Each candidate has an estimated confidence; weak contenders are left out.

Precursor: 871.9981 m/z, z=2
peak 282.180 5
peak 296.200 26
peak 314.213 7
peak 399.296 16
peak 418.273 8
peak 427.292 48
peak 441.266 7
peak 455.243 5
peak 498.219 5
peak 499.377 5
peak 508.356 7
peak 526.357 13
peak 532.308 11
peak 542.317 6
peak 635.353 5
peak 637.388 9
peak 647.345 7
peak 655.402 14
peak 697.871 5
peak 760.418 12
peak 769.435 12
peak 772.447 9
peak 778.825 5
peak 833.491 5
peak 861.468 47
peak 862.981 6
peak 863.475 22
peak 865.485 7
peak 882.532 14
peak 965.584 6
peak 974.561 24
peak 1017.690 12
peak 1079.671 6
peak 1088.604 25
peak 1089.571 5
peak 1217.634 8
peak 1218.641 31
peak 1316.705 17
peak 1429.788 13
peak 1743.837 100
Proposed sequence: VTIIVENLTLDNALSK [firm]
Modifications: none | Chemical formula: C77H135N19O26 | Precursor error: -0.5 ppm | Intensity explained: 61% | Cleavages seen: 10 of 15 | Order not fixed by the main ion series: V1-I3, A13-K16
Ions assigned: b3-H2O = 296.200, b3 = 314.213, a4 = 399.296, y4 = 418.273, b4 = 427.292, b5-H2O = 508.356, b5 = 526.357, y5 = 532.308, b6-H2O = 637.388, y6 = 647.345, b6 = 655.402, y7 = 760.418, b7 = 769.435, y8 = 861.468, precursor-H2O^2+ = 862.981, precursor-NH3^2+ = 863.475, b8 = 882.532, y9 = 974.561, y10 = 1088.604, y11 = 1217.634, y12 = 1316.705, y13 = 1429.788

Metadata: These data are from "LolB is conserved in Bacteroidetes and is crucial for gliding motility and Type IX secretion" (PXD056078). The biological source of the sample is Flavobacterium johnsoniae. enzyme=trypsin. MS used: timsTOF Pro.